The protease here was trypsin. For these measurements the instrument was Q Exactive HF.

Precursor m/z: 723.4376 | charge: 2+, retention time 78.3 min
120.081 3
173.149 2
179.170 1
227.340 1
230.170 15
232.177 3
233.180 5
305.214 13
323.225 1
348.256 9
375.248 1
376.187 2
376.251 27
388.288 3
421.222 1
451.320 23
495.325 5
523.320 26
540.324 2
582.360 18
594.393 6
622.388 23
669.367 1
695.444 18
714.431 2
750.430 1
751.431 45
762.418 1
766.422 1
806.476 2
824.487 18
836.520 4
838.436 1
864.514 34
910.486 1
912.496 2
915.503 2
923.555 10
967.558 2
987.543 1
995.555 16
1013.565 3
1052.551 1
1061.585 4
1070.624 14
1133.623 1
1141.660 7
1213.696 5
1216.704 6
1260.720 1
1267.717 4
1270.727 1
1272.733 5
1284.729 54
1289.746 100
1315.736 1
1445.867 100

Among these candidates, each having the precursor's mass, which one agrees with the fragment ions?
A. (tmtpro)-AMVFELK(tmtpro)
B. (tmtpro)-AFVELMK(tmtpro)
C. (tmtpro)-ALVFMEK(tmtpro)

The peptide is (tmtpro)-AFVELMK(tmtpro) (B). Count the b and y ions that match: 4 for A, 12 for B and 4 for C.

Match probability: 99%
Annotated peaks: 120.08 immonium F | 305.21 cleaved tag | 348.26 a1 | 376.19 int FVE | 376.25 b1 | 451.32 y1 | 495.33 a2 | 523.32 b2 | 582.36 y2 | 594.39 a3 | 622.39 b3 | 695.44 y3 | 714.43 parent-18^2 | 751.43 b4 | 806.48 y4-18 | 824.49 y4 | 836.52 a5 | 864.51 b5 | 923.56 y5 | 967.56 a6 | 995.56 b6 | 1070.62 y6 | 1445.87 parent